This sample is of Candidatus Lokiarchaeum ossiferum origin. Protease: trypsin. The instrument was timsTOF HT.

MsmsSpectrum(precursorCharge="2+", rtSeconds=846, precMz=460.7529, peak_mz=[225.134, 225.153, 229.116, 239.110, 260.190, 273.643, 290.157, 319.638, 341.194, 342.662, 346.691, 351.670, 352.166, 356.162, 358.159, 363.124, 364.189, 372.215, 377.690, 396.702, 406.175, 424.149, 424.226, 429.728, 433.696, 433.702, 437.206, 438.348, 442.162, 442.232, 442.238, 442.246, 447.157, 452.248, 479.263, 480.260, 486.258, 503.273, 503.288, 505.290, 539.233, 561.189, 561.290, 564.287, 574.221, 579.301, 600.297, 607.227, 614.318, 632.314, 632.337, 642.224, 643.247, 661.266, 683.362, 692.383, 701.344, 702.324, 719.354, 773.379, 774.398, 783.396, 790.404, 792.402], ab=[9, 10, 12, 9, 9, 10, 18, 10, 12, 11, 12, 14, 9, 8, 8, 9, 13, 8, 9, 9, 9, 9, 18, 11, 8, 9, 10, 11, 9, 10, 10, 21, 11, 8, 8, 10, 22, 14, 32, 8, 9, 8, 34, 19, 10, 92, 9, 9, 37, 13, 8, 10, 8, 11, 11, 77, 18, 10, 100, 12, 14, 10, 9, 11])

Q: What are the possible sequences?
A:
1. DIIHTHGK: 98%

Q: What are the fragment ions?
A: y3 341.194, y4 442.238, y5 579.301, y5(2+) 290.157, y6 692.383, y6(2+) 346.691, b2 229.116, b4 479.263, b7 774.398, y4-H2O 424.226, y5-H2O 561.290

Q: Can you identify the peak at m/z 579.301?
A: The m/z 579.301 peak is y5, meaning the last 5 residues (HTHGK), charge 1+.

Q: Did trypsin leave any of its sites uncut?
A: Zero missed sites.